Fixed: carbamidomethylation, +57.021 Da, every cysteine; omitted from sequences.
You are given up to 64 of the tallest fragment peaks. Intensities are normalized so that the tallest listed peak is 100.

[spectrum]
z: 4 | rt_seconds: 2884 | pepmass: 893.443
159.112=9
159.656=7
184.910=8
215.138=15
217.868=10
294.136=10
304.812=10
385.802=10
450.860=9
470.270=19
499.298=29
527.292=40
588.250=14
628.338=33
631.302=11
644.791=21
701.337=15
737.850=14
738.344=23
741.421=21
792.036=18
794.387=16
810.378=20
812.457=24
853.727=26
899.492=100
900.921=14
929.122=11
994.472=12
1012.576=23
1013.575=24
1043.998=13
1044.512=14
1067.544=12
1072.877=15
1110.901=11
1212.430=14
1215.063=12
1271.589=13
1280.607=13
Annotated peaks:
159.112 → a2
215.138 → internal LT
470.270 → y4
527.292 → y5
628.338 → y6
737.850 → b14++
738.344 → b14++ M+1
741.421 → y7
794.387 → b15++
812.457 → y8
853.727 → b26+++
899.492 → y9
1012.576 → y10
1013.575 → y10 M+1
1271.589 → b26-NH3++
Sequences that fit:
1. SVPASQMSHHNANLIGGDIGVGGNNMISALTGPTPR (0.90)
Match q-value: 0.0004
Organism: Mycolicibacterium smegmatis
Neutral mass: 3569.743 Da

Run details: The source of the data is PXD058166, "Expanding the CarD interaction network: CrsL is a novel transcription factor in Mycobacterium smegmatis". The analysed material came from Mycolicibacterium smegmatis. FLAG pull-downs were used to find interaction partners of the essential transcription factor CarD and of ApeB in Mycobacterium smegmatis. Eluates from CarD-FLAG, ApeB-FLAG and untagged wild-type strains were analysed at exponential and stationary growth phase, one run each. Sample details: material: cells; genotype: CarD-FLAG; treatment: anhydrotetracycline induction; dose: 1 ng/mL anhydrotetracycline; time: stationary phase (24 h); medium: Middlebrook 7H9 with 0.2% glycerol and 0.05% Tween 80; extract: anti-FLAG immunoprecipitation eluate. The sample was digested using trypsin. Mass spectrometer Orbitrap Fusion Lumos, fragmentation HCD.